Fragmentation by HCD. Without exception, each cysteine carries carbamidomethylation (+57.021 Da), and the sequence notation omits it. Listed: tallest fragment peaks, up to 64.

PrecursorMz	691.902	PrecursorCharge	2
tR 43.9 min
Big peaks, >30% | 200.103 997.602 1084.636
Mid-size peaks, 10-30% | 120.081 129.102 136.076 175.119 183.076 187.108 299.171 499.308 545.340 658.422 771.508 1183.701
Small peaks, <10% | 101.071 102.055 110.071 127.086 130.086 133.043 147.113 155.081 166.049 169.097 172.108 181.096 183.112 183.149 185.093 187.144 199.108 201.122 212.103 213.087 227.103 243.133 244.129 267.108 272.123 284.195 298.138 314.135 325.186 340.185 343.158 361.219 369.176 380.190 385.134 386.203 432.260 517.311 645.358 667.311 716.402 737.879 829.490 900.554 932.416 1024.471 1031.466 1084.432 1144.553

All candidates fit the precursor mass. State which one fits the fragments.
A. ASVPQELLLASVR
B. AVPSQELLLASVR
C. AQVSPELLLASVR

C

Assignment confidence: 99%
Annotated peaks: imm Q at 101.071, imm E at 102.055, int VS-H2O at 169.097, a2 at 172.108, y1 at 175.119, b2-NH3 at 183.076, int SP at 185.093, int VS at 187.108, int PE-CO at 199.108, b2 at 200.103, int PE at 227.103, int EL at 243.133, b3 at 299.171, int SPE at 314.135, int PEL at 340.185, y3 at 361.219, b4-NH3 at 369.176, b4 at 386.203, y4 at 432.260, y9 2+ at 499.308, y5 at 545.340, y6 at 658.422, y7 at 771.508, y8 at 900.554, y9 at 997.602, y10 at 1084.636, y11 at 1183.701